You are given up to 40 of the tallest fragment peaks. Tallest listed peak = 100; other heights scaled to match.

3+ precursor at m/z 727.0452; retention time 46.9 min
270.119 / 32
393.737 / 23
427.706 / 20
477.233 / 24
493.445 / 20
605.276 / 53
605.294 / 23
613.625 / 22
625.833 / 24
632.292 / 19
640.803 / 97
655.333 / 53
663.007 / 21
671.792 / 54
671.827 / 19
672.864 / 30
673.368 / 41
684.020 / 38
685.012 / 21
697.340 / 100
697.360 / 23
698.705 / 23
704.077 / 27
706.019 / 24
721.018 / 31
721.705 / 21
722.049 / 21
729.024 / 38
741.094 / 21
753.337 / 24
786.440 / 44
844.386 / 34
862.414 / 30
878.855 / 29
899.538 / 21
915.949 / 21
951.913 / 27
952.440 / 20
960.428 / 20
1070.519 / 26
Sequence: KAM(ox)KGFGTDEQAIIDVVANR, 90%
Modified residues: oxidation on M3
Calculated monoisotopic mass: 2178.1103 Da
Share of listed intensity explained: 31%
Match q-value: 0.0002
Assigned peaks: 673.368 [y6]; 786.440 [y7]; 899.538 [y8]; 952.440 [b9]; 605.276 [b11++]; 640.803 [b12++]; 697.340 [b13++]; 632.292 [b12-NH3++]

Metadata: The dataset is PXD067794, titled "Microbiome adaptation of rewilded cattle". The sample derives from Bos taurus. Experimental condition: material: feces; setting: rewilded free-ranging herd, forest and coastal foraging; extract: microbial cell protein, in-gel tryptic digest. Digestion of the proteins employed trypsin. MS instrument: timsTOF Pro.